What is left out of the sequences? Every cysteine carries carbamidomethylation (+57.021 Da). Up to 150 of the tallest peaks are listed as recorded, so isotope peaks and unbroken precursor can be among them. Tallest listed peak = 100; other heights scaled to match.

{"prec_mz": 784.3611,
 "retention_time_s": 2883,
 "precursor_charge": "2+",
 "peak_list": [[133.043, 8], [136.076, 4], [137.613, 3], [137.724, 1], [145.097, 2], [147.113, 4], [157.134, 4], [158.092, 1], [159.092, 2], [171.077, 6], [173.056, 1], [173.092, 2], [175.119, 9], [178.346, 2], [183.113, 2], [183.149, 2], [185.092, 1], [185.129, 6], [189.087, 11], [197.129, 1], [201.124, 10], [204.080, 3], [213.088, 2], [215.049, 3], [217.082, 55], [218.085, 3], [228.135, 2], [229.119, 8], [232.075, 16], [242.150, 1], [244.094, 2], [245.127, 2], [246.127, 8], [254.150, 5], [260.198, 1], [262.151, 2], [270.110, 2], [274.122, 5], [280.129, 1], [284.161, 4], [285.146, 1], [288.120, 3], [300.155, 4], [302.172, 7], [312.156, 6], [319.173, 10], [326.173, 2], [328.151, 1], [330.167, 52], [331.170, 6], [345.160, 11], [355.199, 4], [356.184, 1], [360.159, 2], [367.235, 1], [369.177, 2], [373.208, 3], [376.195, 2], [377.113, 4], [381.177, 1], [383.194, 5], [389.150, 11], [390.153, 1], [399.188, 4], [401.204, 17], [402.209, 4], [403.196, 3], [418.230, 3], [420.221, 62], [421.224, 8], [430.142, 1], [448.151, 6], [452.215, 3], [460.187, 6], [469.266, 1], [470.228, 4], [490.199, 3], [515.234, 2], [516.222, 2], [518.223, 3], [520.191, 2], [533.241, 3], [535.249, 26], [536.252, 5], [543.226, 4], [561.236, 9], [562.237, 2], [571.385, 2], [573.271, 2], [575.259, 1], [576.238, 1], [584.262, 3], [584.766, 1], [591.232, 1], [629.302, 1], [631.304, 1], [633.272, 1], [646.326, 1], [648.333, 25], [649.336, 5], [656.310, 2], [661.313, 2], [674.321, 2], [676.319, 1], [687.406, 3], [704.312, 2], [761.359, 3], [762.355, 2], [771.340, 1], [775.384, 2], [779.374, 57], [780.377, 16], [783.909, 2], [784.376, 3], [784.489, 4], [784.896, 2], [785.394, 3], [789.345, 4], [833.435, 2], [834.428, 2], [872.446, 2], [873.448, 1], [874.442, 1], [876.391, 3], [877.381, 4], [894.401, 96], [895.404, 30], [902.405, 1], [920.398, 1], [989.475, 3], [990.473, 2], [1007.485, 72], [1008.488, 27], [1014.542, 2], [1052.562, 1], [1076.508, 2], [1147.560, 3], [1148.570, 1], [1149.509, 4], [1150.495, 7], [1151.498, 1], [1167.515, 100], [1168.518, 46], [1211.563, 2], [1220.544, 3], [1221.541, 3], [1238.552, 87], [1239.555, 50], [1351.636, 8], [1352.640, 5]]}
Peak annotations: y(1) at 175.119 | y(2) at 262.151 | y(3) at 319.173 | y(4) at 420.221 | y(5) at 535.249 | y(6) at 648.333 | y(7) at 779.374 | y(8) at 894.401 | y(9) at 1007.485 | y(10) at 1167.515 | y(10)^2+ at 584.262 | y(11) at 1238.552 | y(12) at 1351.636 | y(12)^2+ at 676.319 | b(2) at 217.082 | b(3) at 330.167 | b(4) at 401.204 | b(5) at 561.236 | b(6) at 674.321 | b(7) at 789.345 | y(1)-17 at 158.092 | y(2)-17 at 245.127 | y(4)-18 at 402.209 | y(4)-17 at 403.196 | y(5)-17 at 518.223 | y(6)-17 at 631.304 | y(7)-18 at 761.359 | y(8)-18 at 876.391 | y(8)-17 at 877.381 | y(9)-18 at 989.475 | y(10)-18 at 1149.509 | y(10)-17 at 1150.495 | y(10)-18^2+ at 575.259 | y(11)-18 at 1220.544 | b(3)-18 at 312.156 | b(4)-18 at 383.194 | b(5)-18 at 543.226 | b(6)-18 at 656.310 | b(7)-18 at 771.340 | a(2) at 189.087 | a(3) at 302.172 | a(4) at 373.208 | a(5) at 533.241 | a(6) at 646.326 | int IA-28 at 157.134 | int IA at 185.129 | int DI-28 at 201.124 | int AC-28 at 204.080 | int DI at 229.119 | int AC at 232.075 | int CL-28 at 246.127 | int CL at 274.122 | int DIA at 300.155 | int IAC at 345.160 | int LDM at 360.159 | int CLD at 389.150 | int DIAC at 460.187 | int CLDM at 520.191 | C(cam) immonium at 133.043 | b(2) M+1 at 218.085 | b(3) M+1 at 331.170 | int CLD M+1 at 390.153 | y(4) M+1 at 421.224 | y(5) M+1 at 536.252 | b(5) M+1 at 562.237 | y(10)^2+ M+1 at 584.766 | y(6) M+1 at 649.336 | y(7) M+1 at 780.377 | y(8) M+1 at 895.404 | y(9)-18 M+1 at 990.473 | y(9) M+1 at 1008.488 | y(10)-17 M+1 at 1151.498 | y(10) M+1 at 1168.518 | y(11)-18 M+1 at 1221.541 | y(11) M+1 at 1239.555 | y(12) M+1 at 1352.640
Proposed sequence: TDIACLDMLDTGSR [99%]
Theoretical neutral mass: 1566.7018 Da; Matched intensity: 87%; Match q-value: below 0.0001; Stretches of unproven order: T1-D2

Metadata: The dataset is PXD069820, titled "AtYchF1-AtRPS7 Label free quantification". The sample comes from Arabidopsis thaliana. Sample details: material: whole seedlings; time: 11 days old. enzyme=trypsin. Recorded with HCD fragmentation (instrument: Orbitrap Fusion Lumos).